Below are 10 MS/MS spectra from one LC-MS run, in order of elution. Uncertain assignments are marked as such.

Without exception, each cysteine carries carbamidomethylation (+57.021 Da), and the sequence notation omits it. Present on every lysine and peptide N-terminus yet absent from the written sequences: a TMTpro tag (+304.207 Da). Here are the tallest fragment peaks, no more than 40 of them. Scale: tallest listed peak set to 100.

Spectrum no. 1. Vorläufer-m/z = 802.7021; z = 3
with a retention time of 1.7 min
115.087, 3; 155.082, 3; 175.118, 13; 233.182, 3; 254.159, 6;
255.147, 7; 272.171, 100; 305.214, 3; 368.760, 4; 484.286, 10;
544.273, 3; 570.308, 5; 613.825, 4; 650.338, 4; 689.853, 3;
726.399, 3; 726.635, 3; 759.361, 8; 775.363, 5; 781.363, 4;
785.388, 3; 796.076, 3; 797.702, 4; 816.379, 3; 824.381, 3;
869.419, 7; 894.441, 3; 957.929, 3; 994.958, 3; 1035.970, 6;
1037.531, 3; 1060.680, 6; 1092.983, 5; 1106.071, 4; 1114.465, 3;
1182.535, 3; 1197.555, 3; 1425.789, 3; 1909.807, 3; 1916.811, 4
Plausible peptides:
1) KDDGDSMCGGPGM(ox)SDPR (75%)
2) KDDGDSM(ox)CGGPGMSDPR (15%)
Organism: Homo sapiens
Precursor neutral mass: 2405.084 Da
Peak labels, assuming the first:
115.087, 3 "n/a"; 155.082, 3 "int GP"; 175.118, 13 "y1"; 233.182, 3 "n/a"; 254.159, 6 "y2-H2O";
255.147, 7 "y2-NH3"; 272.171, 100 "y2"; 305.214, 3 "tag ion"; 368.760, 4 "n/a"; 484.286, 10 "b3(2+)";
544.273, 3 "n/a"; 570.308, 5 "b5(2+)"; 613.825, 4 "b6(2+)"; 650.338, 4 "n/a"; 689.853, 3 "n/a";
726.399, 3 "n/a"; 726.635, 3 "n/a"; 759.361, 8 "b8(2+)"; 775.363, 5 "n/a"; 781.363, 4 "prec-CH4SO(3+)";
785.388, 3 "n/a"; 796.076, 3 "n/a"; 797.702, 4 "n/a"; 816.379, 3 "b10(2+)"; 824.381, 3 "n/a";
869.419, 7 "n/a"; 894.441, 3 "n/a"; 957.929, 3 "b13-H2O(2+)"; 994.958, 3 "n/a"; 1035.970, 6 "n/a";
1037.531, 3 "n/a"; 1060.680, 6 "n/a"; 1092.983, 5 "n/a"; 1106.071, 4 "n/a"; 1114.465, 3 "n/a";
1182.535, 3 "n/a"; 1197.555, 3 "n/a"; 1425.789, 3 "n/a"; 1909.807, 3 "n/a"; 1916.811, 4 "n/a"

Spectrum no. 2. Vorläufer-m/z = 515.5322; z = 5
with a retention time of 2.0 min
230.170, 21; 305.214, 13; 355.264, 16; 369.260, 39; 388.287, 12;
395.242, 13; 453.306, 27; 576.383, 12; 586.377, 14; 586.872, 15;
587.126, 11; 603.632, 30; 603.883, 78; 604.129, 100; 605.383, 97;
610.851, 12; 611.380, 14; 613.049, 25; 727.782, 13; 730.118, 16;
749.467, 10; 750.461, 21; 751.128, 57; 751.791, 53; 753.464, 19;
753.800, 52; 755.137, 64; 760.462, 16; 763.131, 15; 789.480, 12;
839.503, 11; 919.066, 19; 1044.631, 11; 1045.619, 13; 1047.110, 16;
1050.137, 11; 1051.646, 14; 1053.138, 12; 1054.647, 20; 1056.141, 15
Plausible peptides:
1) KPAPPRPKPPSGK (90%)
Precursor error: -3.0 ppm
Organism: Homo sapiens
Precursor neutral mass: 2572.625 Da
Peak labels:
230.170, 21 "n/a"; 305.214, 13 "tag ion"; 355.264, 16 "n/a"; 369.260, 39 "b1(2+)"; 388.287, 12 "n/a";
395.242, 13 "y5(2+)"; 453.306, 27 "b3(2+)"; 576.383, 12 "n/a"; 586.377, 14 "n/a"; 586.872, 15 "n/a";
587.126, 11 "n/a"; 603.632, 30 "n/a"; 603.883, 78 "n/a"; 604.129, 100 "n/a"; 605.383, 97 "n/a";
610.851, 12 "n/a"; 611.380, 14 "n/a"; 613.049, 25 "y12(3+)"; 727.782, 13 "n/a"; 730.118, 16 "n/a";
749.467, 10 "n/a"; 750.461, 21 "n/a"; 751.128, 57 "n/a"; 751.791, 53 "n/a"; 753.464, 19 "n/a";
753.800, 52 "n/a"; 755.137, 64 "n/a"; 760.462, 16 "n/a"; 763.131, 15 "n/a"; 789.480, 12 "y5";
839.503, 11 "n/a"; 919.066, 19 "y12(2+)"; 1044.631, 11 "n/a"; 1045.619, 13 "n/a"; 1047.110, 16 "n/a";
1050.137, 11 "n/a"; 1051.646, 14 "n/a"; 1053.138, 12 "n/a"; 1054.647, 20 "n/a"; 1056.141, 15 "n/a"

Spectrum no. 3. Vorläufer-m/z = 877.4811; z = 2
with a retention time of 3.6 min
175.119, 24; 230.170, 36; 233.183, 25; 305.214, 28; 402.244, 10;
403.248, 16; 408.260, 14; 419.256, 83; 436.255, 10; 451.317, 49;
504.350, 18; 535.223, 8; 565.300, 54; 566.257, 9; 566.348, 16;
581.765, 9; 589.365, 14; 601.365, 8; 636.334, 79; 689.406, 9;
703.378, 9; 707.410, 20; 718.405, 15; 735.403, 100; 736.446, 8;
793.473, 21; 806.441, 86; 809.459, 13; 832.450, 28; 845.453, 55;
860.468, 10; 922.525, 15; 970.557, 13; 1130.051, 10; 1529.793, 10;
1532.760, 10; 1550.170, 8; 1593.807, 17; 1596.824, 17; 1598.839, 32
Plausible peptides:
1) NIGENEGGIDK (99%)
Precursor error: -1.5 ppm
Organism: Homo sapiens
Precursor neutral mass: 1752.948 Da
Peak labels:
175.119, 24 "n/a"; 230.170, 36 "n/a"; 233.183, 25 "n/a"; 305.214, 28 "tag ion"; 402.244, 10 "n/a";
403.248, 16 "n/a"; 408.260, 14 "n/a"; 419.256, 83 "b1"; 436.255, 10 "n/a"; 451.317, 49 "y1";
504.350, 18 "a2"; 535.223, 8 "n/a"; 565.300, 54 "n/a"; 566.257, 9 "n/a"; 566.348, 16 "y2";
581.765, 9 "n/a"; 589.365, 14 "b3"; 601.365, 8 "n/a"; 636.334, 79 "n/a"; 689.406, 9 "n/a";
703.378, 9 "n/a"; 707.410, 20 "n/a"; 718.405, 15 "b4"; 735.403, 100 "n/a"; 736.446, 8 "y4";
793.473, 21 "y5"; 806.441, 86 "n/a"; 809.459, 13 "n/a"; 832.450, 28 "b5"; 845.453, 55 "n/a";
860.468, 10 "n/a"; 922.525, 15 "y6"; 970.557, 13 "n/a"; 1130.051, 10 "n/a"; 1529.793, 10 "n/a";
1532.760, 10 "n/a"; 1550.170, 8 "n/a"; 1593.807, 17 "n/a"; 1596.824, 17 "n/a"; 1598.839, 32 "n/a"

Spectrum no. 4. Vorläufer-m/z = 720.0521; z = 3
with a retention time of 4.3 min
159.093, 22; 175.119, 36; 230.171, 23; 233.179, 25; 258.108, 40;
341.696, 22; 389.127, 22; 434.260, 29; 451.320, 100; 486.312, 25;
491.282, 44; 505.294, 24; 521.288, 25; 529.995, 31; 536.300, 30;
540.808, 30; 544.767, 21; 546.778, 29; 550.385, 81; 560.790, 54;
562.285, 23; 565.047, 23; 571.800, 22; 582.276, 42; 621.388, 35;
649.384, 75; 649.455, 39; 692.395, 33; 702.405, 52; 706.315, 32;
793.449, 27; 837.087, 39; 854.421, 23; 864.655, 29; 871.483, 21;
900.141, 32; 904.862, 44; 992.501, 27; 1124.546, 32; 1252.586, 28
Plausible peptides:
1) GSSLSGTDDGAQEVVK (99%)
Precursor error: -3.0 ppm
Organism: Homo sapiens
Precursor neutral mass: 2157.134 Da
Peak labels:
159.093, 22 "n/a"; 175.119, 36 "n/a"; 230.171, 23 "n/a"; 233.179, 25 "n/a"; 258.108, 40 "n/a";
341.696, 22 "n/a"; 389.127, 22 "int GTDD"; 434.260, 29 "n/a"; 451.320, 100 "y1"; 486.312, 25 "n/a";
491.282, 44 "n/a"; 505.294, 24 "n/a"; 521.288, 25 "n/a"; 529.995, 31 "n/a"; 536.300, 30 "b3";
540.808, 30 "n/a"; 544.767, 21 "n/a"; 546.778, 29 "n/a"; 550.385, 81 "y2"; 560.790, 54 "n/a";
562.285, 23 "n/a"; 565.047, 23 "n/a"; 571.800, 22 "n/a"; 582.276, 42 "n/a"; 621.388, 35 "a4";
649.384, 75 "b4"; 649.455, 39 "y3"; 692.395, 33 "n/a"; 702.405, 52 "n/a"; 706.315, 32 "n/a";
793.449, 27 "b6"; 837.087, 39 "n/a"; 854.421, 23 "n/a"; 864.655, 29 "n/a"; 871.483, 21 "n/a";
900.141, 32 "n/a"; 904.862, 44 "n/a"; 992.501, 27 "n/a"; 1124.546, 32 "b9"; 1252.586, 28 "b11"

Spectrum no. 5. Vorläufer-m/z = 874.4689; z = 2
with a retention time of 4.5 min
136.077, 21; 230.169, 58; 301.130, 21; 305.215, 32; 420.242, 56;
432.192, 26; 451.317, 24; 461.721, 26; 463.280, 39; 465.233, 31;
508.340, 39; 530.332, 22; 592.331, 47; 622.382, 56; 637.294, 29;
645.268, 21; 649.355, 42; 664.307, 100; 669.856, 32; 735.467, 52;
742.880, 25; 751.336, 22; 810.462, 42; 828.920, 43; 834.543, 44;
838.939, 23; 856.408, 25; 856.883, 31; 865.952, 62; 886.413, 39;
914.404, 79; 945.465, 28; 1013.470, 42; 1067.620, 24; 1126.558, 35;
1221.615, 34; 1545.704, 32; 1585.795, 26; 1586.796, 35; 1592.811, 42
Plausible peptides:
1) DEDSYVINGK (99%)
Precursor error: -3.0 ppm
Organism: Homo sapiens
Precursor neutral mass: 1746.923 Da
Peak labels:
136.077, 21 "Imm-Y"; 230.169, 58 "n/a"; 301.130, 21 "n/a"; 305.215, 32 "tag ion"; 420.242, 56 "b1";
432.192, 26 "n/a"; 451.317, 24 "y1"; 461.721, 26 "n/a"; 463.280, 39 "n/a"; 465.233, 31 "n/a";
508.340, 39 "y2"; 530.332, 22 "n/a"; 592.331, 47 "n/a"; 622.382, 56 "y3"; 637.294, 29 "n/a";
645.268, 21 "n/a"; 649.355, 42 "n/a"; 664.307, 100 "b3"; 669.856, 32 "n/a"; 735.467, 52 "y4";
742.880, 25 "n/a"; 751.336, 22 "b4"; 810.462, 42 "n/a"; 828.920, 43 "n/a"; 834.543, 44 "y5";
838.939, 23 "n/a"; 856.408, 25 "n/a"; 856.883, 31 "n/a"; 865.952, 62 "prec-NH3(2+)"; 886.413, 39 "a5";
914.404, 79 "b5"; 945.465, 28 "n/a"; 1013.470, 42 "b6"; 1067.620, 24 "y7-NH3"; 1126.558, 35 "b7";
1221.615, 34 "n/a"; 1545.704, 32 "n/a"; 1585.795, 26 "n/a"; 1586.796, 35 "n/a"; 1592.811, 42 "n/a"

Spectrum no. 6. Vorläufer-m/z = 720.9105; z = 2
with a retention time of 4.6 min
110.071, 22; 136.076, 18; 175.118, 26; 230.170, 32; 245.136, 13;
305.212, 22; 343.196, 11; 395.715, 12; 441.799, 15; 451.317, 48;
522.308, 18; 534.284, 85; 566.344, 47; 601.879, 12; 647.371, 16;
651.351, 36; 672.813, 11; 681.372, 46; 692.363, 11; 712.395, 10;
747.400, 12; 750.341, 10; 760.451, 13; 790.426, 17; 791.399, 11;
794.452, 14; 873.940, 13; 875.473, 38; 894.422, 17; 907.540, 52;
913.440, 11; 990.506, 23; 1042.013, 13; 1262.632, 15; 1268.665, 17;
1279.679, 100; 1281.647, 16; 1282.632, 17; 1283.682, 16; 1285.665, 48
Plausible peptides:
1) NDLIDDK (98%)
Precursor error: -3.6 ppm
Organism: Homo sapiens
Precursor neutral mass: 1439.806 Da
Peak labels:
110.071, 22 "n/a"; 136.076, 18 "n/a"; 175.118, 26 "n/a"; 230.170, 32 "n/a"; 245.136, 13 "n/a";
305.212, 22 "tag ion"; 343.196, 11 "n/a"; 395.715, 12 "n/a"; 441.799, 15 "n/a"; 451.317, 48 "y1";
522.308, 18 "n/a"; 534.284, 85 "b2"; 566.344, 47 "y2"; 601.879, 12 "n/a"; 647.371, 16 "b3";
651.351, 36 "n/a"; 672.813, 11 "n/a"; 681.372, 46 "y3"; 692.363, 11 "n/a"; 712.395, 10 "prec-NH3(2+)";
747.400, 12 "n/a"; 750.341, 10 "n/a"; 760.451, 13 "b4"; 790.426, 17 "n/a"; 791.399, 11 "n/a";
794.452, 14 "y4"; 873.940, 13 "n/a"; 875.473, 38 "b5"; 894.422, 17 "n/a"; 907.540, 52 "y5";
913.440, 11 "n/a"; 990.506, 23 "b6"; 1042.013, 13 "n/a"; 1262.632, 15 "n/a"; 1268.665, 17 "n/a";
1279.679, 100 "n/a"; 1281.647, 16 "n/a"; 1282.632, 17 "n/a"; 1283.682, 16 "n/a"; 1285.665, 48 "n/a"

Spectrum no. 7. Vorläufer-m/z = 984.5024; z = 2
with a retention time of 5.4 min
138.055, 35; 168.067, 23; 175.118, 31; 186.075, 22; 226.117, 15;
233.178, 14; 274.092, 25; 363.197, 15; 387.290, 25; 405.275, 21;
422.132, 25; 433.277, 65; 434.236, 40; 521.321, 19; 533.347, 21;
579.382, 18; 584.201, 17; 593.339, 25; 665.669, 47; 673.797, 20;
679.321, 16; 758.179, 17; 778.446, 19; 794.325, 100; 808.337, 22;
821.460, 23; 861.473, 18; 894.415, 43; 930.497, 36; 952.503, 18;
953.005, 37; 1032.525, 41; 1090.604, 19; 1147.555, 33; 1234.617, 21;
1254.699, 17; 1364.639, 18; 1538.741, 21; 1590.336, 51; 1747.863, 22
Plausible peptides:
1) QQM(ox)LDQDELLASTR (90%)
Precursor error: -2.6 ppm
Organism: Homo sapiens
Precursor neutral mass: 1966.990 Da
Peak labels:
138.055, 35 "n/a"; 168.067, 23 "n/a"; 175.118, 31 "y1"; 186.075, 22 "n/a"; 226.117, 15 "n/a";
233.178, 14 "n/a"; 274.092, 25 "n/a"; 363.197, 15 "y3"; 387.290, 25 "n/a"; 405.275, 21 "a1";
422.132, 25 "n/a"; 433.277, 65 "b1"; 434.236, 40 "y4"; 521.321, 19 "n/a"; 533.347, 21 "n/a";
579.382, 18 "n/a"; 584.201, 17 "n/a"; 593.339, 25 "n/a"; 665.669, 47 "n/a"; 673.797, 20 "n/a";
679.321, 16 "n/a"; 758.179, 17 "n/a"; 778.446, 19 "n/a"; 794.325, 100 "n/a"; 808.337, 22 "n/a";
821.460, 23 "b4"; 861.473, 18 "n/a"; 894.415, 43 "n/a"; 930.497, 36 "n/a"; 952.503, 18 "prec-CH4SO(2+)";
953.005, 37 "prec-CH4SO(2+) 13C"; 1032.525, 41 "y9"; 1090.604, 19 "n/a"; 1147.555, 33 "y10"; 1234.617, 21 "n/a";
1254.699, 17 "n/a"; 1364.639, 18 "n/a"; 1538.741, 21 "n/a"; 1590.336, 51 "n/a"; 1747.863, 22 "n/a"

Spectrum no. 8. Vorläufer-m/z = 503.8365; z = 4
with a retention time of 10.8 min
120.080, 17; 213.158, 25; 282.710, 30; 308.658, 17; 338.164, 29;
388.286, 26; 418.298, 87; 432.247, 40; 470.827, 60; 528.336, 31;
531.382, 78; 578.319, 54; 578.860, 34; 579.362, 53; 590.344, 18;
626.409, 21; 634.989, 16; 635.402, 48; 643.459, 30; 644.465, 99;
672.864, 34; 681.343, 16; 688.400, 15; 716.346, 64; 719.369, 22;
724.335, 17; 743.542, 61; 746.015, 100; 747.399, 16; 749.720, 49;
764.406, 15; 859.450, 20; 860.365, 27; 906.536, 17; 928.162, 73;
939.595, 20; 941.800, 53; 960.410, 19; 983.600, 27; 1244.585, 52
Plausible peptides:
1) ILIVITDGKK (99%)
Precursor error: -2.9 ppm
Organism: Homo sapiens
Precursor neutral mass: 2011.317 Da
Peak labels:
120.080, 17 "n/a"; 213.158, 25 "n/a"; 282.710, 30 "n/a"; 308.658, 17 "n/a"; 338.164, 29 "n/a";
388.286, 26 "n/a"; 418.298, 87 "b1"; 432.247, 40 "n/a"; 470.827, 60 "y3(2+)"; 528.336, 31 "y4(2+)";
531.382, 78 "b2"; 578.319, 54 "n/a"; 578.860, 34 "y5(2+)"; 579.362, 53 "n/a"; 590.344, 18 "n/a";
626.409, 21 "n/a"; 634.989, 16 "n/a"; 635.402, 48 "y6(2+)"; 643.459, 30 "n/a"; 644.465, 99 "b3";
672.864, 34 "n/a"; 681.343, 16 "n/a"; 688.400, 15 "n/a"; 716.346, 64 "n/a"; 719.369, 22 "n/a";
724.335, 17 "n/a"; 743.542, 61 "b4"; 746.015, 100 "n/a"; 747.399, 16 "n/a"; 749.720, 49 "n/a";
764.406, 15 "n/a"; 859.450, 20 "n/a"; 860.365, 27 "n/a"; 906.536, 17 "n/a"; 928.162, 73 "n/a";
939.595, 20 "n/a"; 941.800, 53 "n/a"; 960.410, 19 "n/a"; 983.600, 27 "n/a"; 1244.585, 52 "n/a"

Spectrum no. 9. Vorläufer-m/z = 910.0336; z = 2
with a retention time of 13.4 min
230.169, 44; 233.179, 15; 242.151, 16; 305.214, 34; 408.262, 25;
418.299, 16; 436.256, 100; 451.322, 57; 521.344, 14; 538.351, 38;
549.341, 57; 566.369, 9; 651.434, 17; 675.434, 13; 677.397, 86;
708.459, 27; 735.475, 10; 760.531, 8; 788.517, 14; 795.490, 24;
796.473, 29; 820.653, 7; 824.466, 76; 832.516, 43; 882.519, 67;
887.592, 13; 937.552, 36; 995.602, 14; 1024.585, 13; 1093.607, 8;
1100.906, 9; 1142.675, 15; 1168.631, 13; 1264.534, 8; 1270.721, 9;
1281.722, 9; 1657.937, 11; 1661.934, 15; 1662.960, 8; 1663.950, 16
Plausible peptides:
1) MLYQTINSLK (45%)
2) MLQYTINSLK (30%)
3) MLYQTINLSK (10%)
Precursor neutral mass: 1818.053 Da
Peak labels, assuming the first:
230.169, 44 "n/a"; 233.179, 15 "n/a"; 242.151, 16 "n/a"; 305.214, 34 "tag ion"; 408.262, 25 "a1";
418.299, 16 "n/a"; 436.256, 100 "b1"; 451.322, 57 "y1"; 521.344, 14 "a2"; 538.351, 38 "n/a";
549.341, 57 "b2"; 566.369, 9 "n/a"; 651.434, 17 "y3"; 675.434, 13 "n/a"; 677.397, 86 "n/a";
708.459, 27 "n/a"; 735.475, 10 "n/a"; 760.531, 8 "n/a"; 788.517, 14 "n/a"; 795.490, 24 "n/a";
796.473, 29 "n/a"; 820.653, 7 "n/a"; 824.466, 76 "n/a"; 832.516, 43 "n/a"; 882.519, 67 "n/a";
887.592, 13 "n/a"; 937.552, 36 "n/a"; 995.602, 14 "n/a"; 1024.585, 13 "n/a"; 1093.607, 8 "n/a";
1100.906, 9 "n/a"; 1142.675, 15 "n/a"; 1168.631, 13 "b7"; 1264.534, 8 "n/a"; 1270.721, 9 "y8";
1281.722, 9 "n/a"; 1657.937, 11 "n/a"; 1661.934, 15 "n/a"; 1662.960, 8 "n/a"; 1663.950, 16 "n/a"
Apparently also in the isolation window: LGLSLVVPGGGIK (2+), giving 675.434 is b4; 788.517 is b5; 832.516 is y6; 887.592 is b6

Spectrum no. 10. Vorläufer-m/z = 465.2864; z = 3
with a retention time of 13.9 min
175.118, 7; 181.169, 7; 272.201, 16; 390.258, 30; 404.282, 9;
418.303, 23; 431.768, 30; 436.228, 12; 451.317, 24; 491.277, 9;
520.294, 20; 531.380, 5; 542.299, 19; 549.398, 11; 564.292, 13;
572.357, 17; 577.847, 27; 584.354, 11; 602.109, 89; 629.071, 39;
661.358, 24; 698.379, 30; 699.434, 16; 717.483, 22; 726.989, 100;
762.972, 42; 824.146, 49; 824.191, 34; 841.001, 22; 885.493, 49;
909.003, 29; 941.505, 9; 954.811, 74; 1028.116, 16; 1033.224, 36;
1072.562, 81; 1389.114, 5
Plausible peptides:
1) ILSVLQNFR (90%)
Precursor error: -2.9 ppm
Organism: Homo sapiens
Precursor neutral mass: 1392.837 Da
Peak labels:
175.118, 7 "y1"; 181.169, 7 "n/a"; 272.201, 16 "n/a"; 390.258, 30 "n/a"; 404.282, 9 "n/a";
418.303, 23 "b1"; 431.768, 30 "n/a"; 436.228, 12 "y3"; 451.317, 24 "n/a"; 491.277, 9 "n/a";
520.294, 20 "n/a"; 531.380, 5 "b2"; 542.299, 19 "n/a"; 549.398, 11 "n/a"; 564.292, 13 "y4";
572.357, 17 "n/a"; 577.847, 27 "n/a"; 584.354, 11 "n/a"; 602.109, 89 "n/a"; 629.071, 39 "n/a";
661.358, 24 "n/a"; 698.379, 30 "n/a"; 699.434, 16 "n/a"; 717.483, 22 "b4"; 726.989, 100 "n/a";
762.972, 42 "n/a"; 824.146, 49 "n/a"; 824.191, 34 "n/a"; 841.001, 22 "n/a"; 885.493, 49 "n/a";
909.003, 29 "n/a"; 941.505, 9 "n/a"; 954.811, 74 "n/a"; 1028.116, 16 "n/a"; 1033.224, 36 "n/a";
1072.562, 81 "n/a"; 1389.114, 5 "n/a"

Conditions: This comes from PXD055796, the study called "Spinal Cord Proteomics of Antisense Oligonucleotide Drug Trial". The biological material was derived from Homo sapiens. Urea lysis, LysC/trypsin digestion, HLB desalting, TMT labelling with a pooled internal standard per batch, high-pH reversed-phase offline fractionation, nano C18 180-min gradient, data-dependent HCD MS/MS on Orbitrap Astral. Recorded for this sample: run type: fraction series; material: spinal cord tissue; extract: high-pH reversed-phase peptide fraction; fraction: 54. Protein cleavage by trypsin. Precursors were fragmented using HCD; instrument: Orbitrap Astral.